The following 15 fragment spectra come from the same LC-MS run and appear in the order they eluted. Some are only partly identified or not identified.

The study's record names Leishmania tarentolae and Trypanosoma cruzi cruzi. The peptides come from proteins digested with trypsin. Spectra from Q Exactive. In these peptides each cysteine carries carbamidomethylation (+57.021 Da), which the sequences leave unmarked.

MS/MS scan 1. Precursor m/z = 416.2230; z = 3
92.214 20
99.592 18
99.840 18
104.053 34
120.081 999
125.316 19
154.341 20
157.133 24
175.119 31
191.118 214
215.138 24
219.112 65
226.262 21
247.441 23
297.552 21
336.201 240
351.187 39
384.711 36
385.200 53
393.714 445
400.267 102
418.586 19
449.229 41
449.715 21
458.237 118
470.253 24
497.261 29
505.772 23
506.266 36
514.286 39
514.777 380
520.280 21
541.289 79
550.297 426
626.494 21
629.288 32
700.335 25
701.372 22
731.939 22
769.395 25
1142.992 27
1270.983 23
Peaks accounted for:
- immonium F, 120.081
- y1, 175.119
- a2, 191.118
- b2, 219.112
- y5^2, 336.201
- y6-18^2, 384.711
- y6-17^2, 385.200
- y6^2, 393.714
- y3, 400.267
- y7-18^2, 449.229
- y7^2, 458.237
- y8-18^2, 505.772
- y8-17^2, 506.266
- y8^2, 514.777
- y9-18^2, 541.289
- y9^2, 550.297
- y6-17, 769.395
Likeliest peptide: FALEN(+0.98)RDKPR
Match probability: 99%
Alternatives: nothing close
Intensity explained: 85%

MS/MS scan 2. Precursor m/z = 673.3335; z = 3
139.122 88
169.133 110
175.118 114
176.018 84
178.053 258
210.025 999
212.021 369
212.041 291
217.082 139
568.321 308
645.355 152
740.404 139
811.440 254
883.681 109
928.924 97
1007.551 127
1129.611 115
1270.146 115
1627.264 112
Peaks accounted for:
- y1, 175.118
- b2, 217.082
- y5, 568.321
- y7, 740.404
- y8, 811.440
Likeliest peptide: TDASSSSLSSSPVAATPQAPR at M+1
Match probability: 90%
Alternatives: nothing close
Intensity explained: 24%

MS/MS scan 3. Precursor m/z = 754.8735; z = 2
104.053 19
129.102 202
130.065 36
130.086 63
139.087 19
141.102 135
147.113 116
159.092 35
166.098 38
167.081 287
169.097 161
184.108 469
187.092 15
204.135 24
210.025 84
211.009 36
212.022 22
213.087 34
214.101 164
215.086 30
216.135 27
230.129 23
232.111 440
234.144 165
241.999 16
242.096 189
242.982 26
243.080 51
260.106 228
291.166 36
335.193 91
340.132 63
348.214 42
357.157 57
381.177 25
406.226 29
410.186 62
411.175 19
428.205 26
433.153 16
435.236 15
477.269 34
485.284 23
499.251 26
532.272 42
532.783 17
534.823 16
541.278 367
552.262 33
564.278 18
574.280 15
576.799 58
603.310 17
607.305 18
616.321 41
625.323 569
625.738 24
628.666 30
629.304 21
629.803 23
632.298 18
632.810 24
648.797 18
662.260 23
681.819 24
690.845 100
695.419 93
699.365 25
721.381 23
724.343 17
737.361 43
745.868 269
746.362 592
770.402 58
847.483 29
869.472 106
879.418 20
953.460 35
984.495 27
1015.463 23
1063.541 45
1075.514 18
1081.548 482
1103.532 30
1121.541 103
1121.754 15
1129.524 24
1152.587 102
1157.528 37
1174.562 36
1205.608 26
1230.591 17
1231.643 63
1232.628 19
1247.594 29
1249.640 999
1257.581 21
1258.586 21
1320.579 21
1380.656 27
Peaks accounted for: none
Likeliest peptide: none found

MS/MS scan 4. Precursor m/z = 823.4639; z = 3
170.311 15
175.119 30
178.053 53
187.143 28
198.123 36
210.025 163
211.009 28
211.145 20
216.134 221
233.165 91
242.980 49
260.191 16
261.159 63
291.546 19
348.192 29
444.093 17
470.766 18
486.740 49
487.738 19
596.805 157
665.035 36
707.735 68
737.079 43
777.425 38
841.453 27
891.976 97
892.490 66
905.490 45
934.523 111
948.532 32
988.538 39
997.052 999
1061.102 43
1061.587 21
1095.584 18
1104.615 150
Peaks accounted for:
- y1, 175.119
- int. SK-18, 198.123
- int. PI, 211.145
- int. SK, 216.134
- a2, 233.165
- b2, 261.159
- b3, 348.192
- y19^3, 707.735
- y14^2, 777.425
- y15^2, 841.453
- y16^2, 891.976
- y8-17, 905.490
- y17^2, 948.532
- y18-17^2, 988.538
- y18^2, 997.052
- y19^2, 1061.102
- y20^2, 1104.615
Likeliest peptide: LFSKPITQGYVAQLPQPAPTRR
Match probability: 90%
Alternatives: nothing close
Intensity explained: 69%

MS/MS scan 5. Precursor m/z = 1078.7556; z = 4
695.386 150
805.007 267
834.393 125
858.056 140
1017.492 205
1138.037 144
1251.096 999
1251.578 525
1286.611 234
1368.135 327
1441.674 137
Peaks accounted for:
- y21^3, 834.393
- y19^2, 1138.037
- y21^2, 1251.096
- y22^2, 1286.611
- y23^2, 1368.135
- y24^2, 1441.674
Likeliest peptide: GGSATTAEQKQQNQFYAPENQPISMHRNNISYMADVER at M+1
Match probability: 55%
Alternatives: nothing close

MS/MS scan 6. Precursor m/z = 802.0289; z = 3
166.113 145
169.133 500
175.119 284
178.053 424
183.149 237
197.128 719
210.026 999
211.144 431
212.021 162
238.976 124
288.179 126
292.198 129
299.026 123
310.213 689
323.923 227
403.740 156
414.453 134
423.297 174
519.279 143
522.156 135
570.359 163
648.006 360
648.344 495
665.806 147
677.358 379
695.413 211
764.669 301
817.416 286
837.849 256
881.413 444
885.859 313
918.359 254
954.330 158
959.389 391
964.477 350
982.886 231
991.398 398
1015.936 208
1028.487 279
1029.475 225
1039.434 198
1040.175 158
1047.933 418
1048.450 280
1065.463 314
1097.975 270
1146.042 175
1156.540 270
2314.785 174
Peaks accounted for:
- y1, 175.119
- a2, 183.149
- b2, 211.144
- b3-18, 292.198
- b3, 310.213
- b4, 423.297
- b5, 570.359
- y6, 677.358
- y8-64, 817.416
- y14^2, 837.849
- y8, 881.413
- y16-17^2, 982.886
- y16^2, 991.398
- y17-64^2, 1015.936
- y9, 1028.487
- y17-17^2, 1039.434
- y17^2, 1047.933
- y10, 1156.540
Likeliest peptide: IPVIFCCENN(+0.98)QFGM(+15.99)GTSKER
Match probability: 60%
Alternatives: IPVIFCCEN(+0.98)NQFGM(+15.99)GTSKER (35%)

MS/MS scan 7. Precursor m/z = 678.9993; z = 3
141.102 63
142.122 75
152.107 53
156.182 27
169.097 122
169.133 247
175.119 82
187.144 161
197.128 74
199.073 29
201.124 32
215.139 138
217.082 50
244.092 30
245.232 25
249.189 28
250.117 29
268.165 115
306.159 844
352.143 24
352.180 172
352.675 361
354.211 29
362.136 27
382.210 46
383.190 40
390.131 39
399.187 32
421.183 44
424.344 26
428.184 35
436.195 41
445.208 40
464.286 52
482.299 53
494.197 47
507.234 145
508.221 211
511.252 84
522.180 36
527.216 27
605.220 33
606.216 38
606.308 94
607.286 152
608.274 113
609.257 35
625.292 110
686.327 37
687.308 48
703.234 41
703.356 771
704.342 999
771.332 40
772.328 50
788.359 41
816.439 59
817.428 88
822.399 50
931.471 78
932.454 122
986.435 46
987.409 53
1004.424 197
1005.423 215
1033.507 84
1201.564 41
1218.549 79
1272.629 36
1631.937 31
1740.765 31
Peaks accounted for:
- int. PA-28, 141.102
- int. PA, 169.097
- y1, 175.119
- a2, 187.144
- b2-18, 197.128
- int. TD-18, 199.073
- b2, 215.139
- int. TD, 217.082
- int. NE, 244.092
- int. PAV, 268.165
- y2, 306.159
- y6^2, 352.675
- int. PAVN, 382.210
- int. PVSN(+0.98), 399.187
- y3, 421.183
- b5-18, 464.286
- b5, 482.299
- y4, 508.221
- int. PAVNE, 511.252
- y5, 607.286
- int. PAVNEN, 625.292
- y6-18, 686.327
- y6-17, 687.308
- y6, 704.342
- y7, 817.428
- b8-17, 822.399
- y8, 932.454
- y9, 1033.507
- b11, 1218.549
Likeliest peptide: LTPAVNENYTDIPVSN(+0.98)MR
Match probability: 99%
Alternatives: nothing close
Intensity explained: 57%

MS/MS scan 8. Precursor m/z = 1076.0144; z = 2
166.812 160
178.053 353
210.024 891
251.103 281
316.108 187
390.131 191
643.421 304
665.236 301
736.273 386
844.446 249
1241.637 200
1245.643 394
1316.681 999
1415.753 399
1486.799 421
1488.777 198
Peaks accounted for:
- a2, 251.103
- y5, 643.421
- b6, 665.236
- b7, 736.273
- y11, 1245.643
- y12, 1316.681
- y13, 1415.753
- y14, 1486.799
Likeliest peptide: DYADEAAVASDN(+0.98)AVDKVQLR
Match probability: 70%
Alternatives: nothing close

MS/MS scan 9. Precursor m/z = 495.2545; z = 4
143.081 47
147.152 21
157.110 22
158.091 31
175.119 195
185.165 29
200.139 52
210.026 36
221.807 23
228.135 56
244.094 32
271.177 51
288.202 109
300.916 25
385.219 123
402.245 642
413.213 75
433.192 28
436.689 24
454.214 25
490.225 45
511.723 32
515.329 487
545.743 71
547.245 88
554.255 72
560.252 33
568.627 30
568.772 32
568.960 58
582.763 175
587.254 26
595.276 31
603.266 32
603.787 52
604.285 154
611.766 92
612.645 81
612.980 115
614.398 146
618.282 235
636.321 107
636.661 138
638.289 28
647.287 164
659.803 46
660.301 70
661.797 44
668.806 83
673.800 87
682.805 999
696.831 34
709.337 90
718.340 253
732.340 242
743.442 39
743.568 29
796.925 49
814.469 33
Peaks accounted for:
- b2, 143.081
- y1-18, 157.110
- y1-17, 158.091
- y1, 175.119
- int. AK, 200.139
- int. IN, 228.135
- int. DQ, 244.094
- y2-17, 271.177
- y2, 288.202
- y3-17, 385.219
- y3, 402.245
- b8^2, 433.192
- y4, 515.329
- b11^2, 582.763
- y16^3, 612.645
- y16^3+i, 612.980
- y5, 614.398
- b12^2, 618.282
- y17^3, 636.321
- y17^3+i, 636.661
- b13-18^2, 673.800
- b13^2, 682.805
- b14^2, 732.340
- y6, 743.442
- y14^2, 796.925
- y7, 814.469
Likeliest peptide: AADQLAKEGIEAEVINLR with a calcium ion in place of two protons (+37.947 Da) (unlocalised)
Match probability: 90%
Alternatives: nothing close

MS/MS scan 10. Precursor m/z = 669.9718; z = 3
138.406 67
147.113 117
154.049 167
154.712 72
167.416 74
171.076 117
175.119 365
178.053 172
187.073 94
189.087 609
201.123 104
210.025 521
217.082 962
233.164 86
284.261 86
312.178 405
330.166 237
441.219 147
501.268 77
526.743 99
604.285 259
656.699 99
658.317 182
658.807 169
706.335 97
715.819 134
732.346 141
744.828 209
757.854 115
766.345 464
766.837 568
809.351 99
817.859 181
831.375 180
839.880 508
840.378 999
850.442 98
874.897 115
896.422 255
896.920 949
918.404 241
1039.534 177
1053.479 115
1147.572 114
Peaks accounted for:
- y1, 175.119
- int. GE, 187.073
- a2, 189.087
- b2, 217.082
- y2, 312.178
- b3, 330.166
- y3, 441.219
- y4, 604.285
- y11^2, 715.819
- y5, 732.346
- y12^2, 766.345
- y13^2, 839.880
- y13^2+i, 840.378
- y14^2, 896.422
- y7, 918.404
Likeliest peptide: SELFTDIYVGEQYEHR, carrying a sodium ion in place of a proton (+21.982 Da) at an undetermined site
Match probability: 90%
Alternatives: nothing close

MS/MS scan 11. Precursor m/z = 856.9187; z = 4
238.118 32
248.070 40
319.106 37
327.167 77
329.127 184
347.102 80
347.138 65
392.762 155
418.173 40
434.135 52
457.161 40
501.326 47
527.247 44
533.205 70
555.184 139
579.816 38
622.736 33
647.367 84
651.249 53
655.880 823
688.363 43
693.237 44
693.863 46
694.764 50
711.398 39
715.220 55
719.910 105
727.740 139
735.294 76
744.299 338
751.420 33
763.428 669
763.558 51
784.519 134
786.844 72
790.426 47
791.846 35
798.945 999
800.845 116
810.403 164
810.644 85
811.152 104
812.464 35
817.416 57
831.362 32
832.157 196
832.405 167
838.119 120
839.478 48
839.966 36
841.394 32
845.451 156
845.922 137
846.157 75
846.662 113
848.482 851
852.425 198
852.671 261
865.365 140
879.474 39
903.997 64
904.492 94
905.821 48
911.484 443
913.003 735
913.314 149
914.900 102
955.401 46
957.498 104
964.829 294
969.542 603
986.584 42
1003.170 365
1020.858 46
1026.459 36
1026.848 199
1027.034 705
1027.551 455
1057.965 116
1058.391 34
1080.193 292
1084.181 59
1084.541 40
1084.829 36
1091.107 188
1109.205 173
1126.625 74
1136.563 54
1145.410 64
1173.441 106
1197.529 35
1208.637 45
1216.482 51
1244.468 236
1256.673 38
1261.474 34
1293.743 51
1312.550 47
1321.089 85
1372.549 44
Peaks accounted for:
- int. SC, 248.070
- int. SCA, 319.106
- b3-18, 329.127
- b3, 347.138
- y7^2, 392.762
- b4, 418.173
- y4, 501.326
- int. PQVSD, 527.247
- b5, 555.184
- y12-17^2, 647.367
- y12^2, 655.880
- int. PYAKDL, 688.363
- y13-17^2, 711.398
- b6, 715.220
- y13^2, 719.910
- y20^3, 727.740
- b13-18^2, 735.294
- b13^2, 744.299
- y21^3, 751.420
- y14^2, 763.428
- y7, 784.519
- y15-17^2, 790.426
- b14-18^2, 791.846
- y15^2, 798.945
- b14^2, 800.845
- y30^4, 832.157
- y30^4+i, 832.405
- y23^3, 838.119
- y16-18^2, 839.478
- y16-17^2, 839.966
- y16^2, 848.482
- prec-18^4, 852.425
- prec-17^4, 852.671
- b15^2, 865.365
- y17-18^2, 903.997
- y17-17^2, 904.492
- y17^2, 913.003
- b8, 913.314
- b16^2, 914.900
- y26^3, 957.498
- y18^2, 969.542
- y9, 986.584
- y27^3, 1003.170
- y28^3, 1026.848
- b19^2, 1057.965
- y29^3, 1080.193
- b30^3, 1084.181
- y20^2, 1091.107
- y30^3, 1109.205
- y21^2, 1126.625
- b10, 1173.441
- a11, 1216.482
- b11, 1244.468
- y23^2, 1256.673
- y12-17, 1293.743
- b24^2, 1321.089
- b12, 1372.549
Likeliest peptide: VSCADCPTPYAKDLEVASQPQVSDVLAVARR with a sodium ion in place of a proton (+21.982 Da) (unlocalised)
Match probability: 90%
Alternatives: nothing close

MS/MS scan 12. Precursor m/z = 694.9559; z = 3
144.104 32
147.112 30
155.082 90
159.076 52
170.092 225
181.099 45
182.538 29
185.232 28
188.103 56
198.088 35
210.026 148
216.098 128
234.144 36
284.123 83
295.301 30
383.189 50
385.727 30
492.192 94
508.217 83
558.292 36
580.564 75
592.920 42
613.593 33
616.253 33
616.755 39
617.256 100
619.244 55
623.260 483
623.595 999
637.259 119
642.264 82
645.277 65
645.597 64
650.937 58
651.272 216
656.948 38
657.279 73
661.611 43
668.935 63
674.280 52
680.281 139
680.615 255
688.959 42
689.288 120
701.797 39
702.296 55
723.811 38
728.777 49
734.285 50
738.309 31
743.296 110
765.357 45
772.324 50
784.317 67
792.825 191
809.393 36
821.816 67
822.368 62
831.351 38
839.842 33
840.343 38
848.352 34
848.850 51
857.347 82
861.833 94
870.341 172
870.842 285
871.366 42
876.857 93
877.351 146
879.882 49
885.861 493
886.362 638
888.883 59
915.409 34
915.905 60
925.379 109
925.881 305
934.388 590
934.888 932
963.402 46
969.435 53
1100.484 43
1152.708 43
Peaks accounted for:
- y1, 147.112
- a3, 188.103
- b3-18, 198.088
- b3, 216.098
- y2, 234.144
- int. PGE, 284.123
- int. PGEV, 383.189
- y5, 508.217
- y6-18, 619.244
- y17^3, 623.260
- y17^3+i, 623.595
- y6, 637.259
- prec-18^3, 688.959
- prec-17^3, 689.288
- b14^2, 723.811
- y13-18^2, 734.285
- y13^2, 743.296
- y7, 765.357
- y14-17^2, 784.317
- y14^2, 792.825
- y8, 822.368
- y15-18^2, 848.352
- y15-18^2+i, 848.850
- y15^2, 857.347
- y16-18^2, 876.857
- y16-17^2, 877.351
- y16^2, 885.861
- y16^2+i, 886.362
- y17-17^2, 925.881
- y17^2, 934.388
- y17^2+i, 934.888
- y9, 969.435
- y10, 1100.484
Likeliest peptide: GGTPGEVFAEMFGKEGGCSK, carrying a calcium ion in place of two protons (+37.947 Da) at an undetermined site
Match probability: 90%
Alternatives: nothing close

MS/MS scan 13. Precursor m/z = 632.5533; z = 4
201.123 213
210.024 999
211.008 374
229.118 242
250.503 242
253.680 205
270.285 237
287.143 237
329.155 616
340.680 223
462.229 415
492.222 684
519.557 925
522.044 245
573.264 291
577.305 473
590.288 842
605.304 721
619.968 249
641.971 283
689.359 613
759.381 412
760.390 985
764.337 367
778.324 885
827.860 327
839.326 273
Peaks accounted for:
- b3, 329.155
- y4, 462.229
- b4, 492.222
- y5-17, 573.264
- a5, 577.305
- y5, 590.288
- b5, 605.304
- y6, 689.359
- b7, 759.381
- y7, 760.390
- y14^2, 764.337
- b14^2, 778.324
- b15^2, 827.860
Likeliest peptide: RGDYIPGLQVDGMDVLAVQEGTR with a calcium ion in place of two protons (+37.947 Da) (unlocalised)
Match probability: 90%
Alternatives: nothing close

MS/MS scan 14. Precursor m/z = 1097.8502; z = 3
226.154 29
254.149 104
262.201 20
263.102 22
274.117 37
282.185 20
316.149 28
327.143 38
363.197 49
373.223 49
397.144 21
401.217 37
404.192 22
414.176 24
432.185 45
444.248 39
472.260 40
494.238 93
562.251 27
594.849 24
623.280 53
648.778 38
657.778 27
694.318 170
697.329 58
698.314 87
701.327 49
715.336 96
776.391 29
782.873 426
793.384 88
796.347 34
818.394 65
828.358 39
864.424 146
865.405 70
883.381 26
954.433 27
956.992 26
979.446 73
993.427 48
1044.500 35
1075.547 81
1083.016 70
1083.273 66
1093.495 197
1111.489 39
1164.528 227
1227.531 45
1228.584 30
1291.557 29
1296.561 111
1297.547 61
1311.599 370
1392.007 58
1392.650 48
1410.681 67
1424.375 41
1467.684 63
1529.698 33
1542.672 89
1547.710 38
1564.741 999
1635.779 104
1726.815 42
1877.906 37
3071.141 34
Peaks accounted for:
- int. PGV, 254.149
- b2, 274.117
- int. SVE, 316.149
- b3-18, 327.143
- y3, 363.197
- int. PGVF, 401.217
- a4, 404.192
- b4-18, 414.176
- b4, 432.185
- y4, 494.238
- int. PSVYD, 562.251
- y5, 623.280
- y6, 694.318
- b7-18, 697.329
- b7, 715.336
- y15^2, 782.873
- y7, 793.384
- y16^2, 818.394
- y8, 864.424
- y9, 979.446
- b9, 993.427
- y10, 1093.495
- y11, 1164.528
- b11, 1227.531
- b12-18, 1296.561
- y12, 1311.599
- y13-18, 1392.650
- y13, 1410.681
- y14, 1467.684
- b14, 1542.672
- y15-17, 1547.710
- y15, 1564.741
- y16, 1635.779
- y18, 1877.906
Likeliest peptide: WSASPSVYDYASVELAPGVFANDAVAEMSTR at M+1
Match probability: 99%
Alternatives: nothing close
Intensity explained: 76%

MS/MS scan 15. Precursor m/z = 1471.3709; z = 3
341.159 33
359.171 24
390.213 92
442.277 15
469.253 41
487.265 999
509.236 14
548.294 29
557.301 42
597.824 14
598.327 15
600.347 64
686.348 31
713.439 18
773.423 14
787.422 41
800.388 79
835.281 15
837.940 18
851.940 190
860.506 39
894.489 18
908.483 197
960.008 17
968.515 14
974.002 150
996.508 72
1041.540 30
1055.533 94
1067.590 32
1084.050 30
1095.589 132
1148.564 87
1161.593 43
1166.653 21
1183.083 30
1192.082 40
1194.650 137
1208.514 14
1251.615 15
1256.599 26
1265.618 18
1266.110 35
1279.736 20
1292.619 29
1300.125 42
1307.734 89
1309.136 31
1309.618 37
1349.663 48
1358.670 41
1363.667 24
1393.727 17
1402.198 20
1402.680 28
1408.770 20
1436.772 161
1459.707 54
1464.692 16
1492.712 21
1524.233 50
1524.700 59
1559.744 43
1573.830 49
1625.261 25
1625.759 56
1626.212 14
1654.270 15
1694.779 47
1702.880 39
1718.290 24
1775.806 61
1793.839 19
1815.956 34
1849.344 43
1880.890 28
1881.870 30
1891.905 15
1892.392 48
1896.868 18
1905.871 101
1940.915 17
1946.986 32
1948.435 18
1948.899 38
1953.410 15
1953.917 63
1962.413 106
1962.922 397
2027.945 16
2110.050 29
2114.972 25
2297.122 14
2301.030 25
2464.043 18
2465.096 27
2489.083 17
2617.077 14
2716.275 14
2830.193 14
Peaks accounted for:
- int. PWG, 341.159
- y3, 390.213
- b4, 442.277
- y4-18, 469.253
- y4, 487.265
- int. LEHE, 509.236
- b10^2, 548.294
- b5, 557.301
- b11^2, 597.824
- b11^2+i, 598.327
- y5, 600.347
- b6, 686.348
- y6, 713.439
- b14^2, 787.422
- b7, 800.388
- b15^2, 851.940
- y7, 860.506
- b16^2, 908.483
- a9, 968.515
- b17^2, 974.002
- b9, 996.508
- b18^2, 1055.533
- a10, 1067.590
- b19^2, 1084.050
- b10, 1095.589
- b20^2, 1148.564
- y10, 1161.593
- a11, 1166.653
- b21-18^2, 1183.083
- b21^2, 1192.082
- b11, 1194.650
- b22-18^2, 1256.599
- b22^2, 1265.618
- b22^2+i, 1266.110
- a12, 1279.736
- y11, 1292.619
- b23-18^2, 1300.125
- b12, 1307.734
- b23^2, 1309.136
- b24-18^2, 1349.663
- b24^2, 1358.670
- y12, 1363.667
- b25^2, 1402.198
- a13, 1408.770
- b13, 1436.772
- b26^2, 1459.707
- prec-18^3, 1464.692
- y13, 1492.712
- b27^2, 1524.233
- b28^2, 1559.744
- b14, 1573.830
- b29^2, 1625.261
- b29^2+i, 1625.759
- y15, 1694.779
- b15, 1702.880
- b31^2, 1718.290
- b32^2, 1775.806
- y16, 1793.839
- b16, 1815.956
- b33^2, 1849.344
- y17, 1880.890
- b34-18^2, 1896.868
- b34^2, 1905.871
- b17, 1946.986
- b35-18^2, 1953.410
- b35-17^2, 1953.917
- b35^2, 1962.413
- b35^2+i, 1962.922
- y18, 2027.945
- b18, 2110.050
- y19, 2114.972
- y21, 2301.030
Likeliest peptide: TAIRDENPVVVLEHELMYGESFSVSDEAMGEDFLIPWGK at M+2
Match probability: 99%
Alternatives: nothing close
Intensity explained: 89%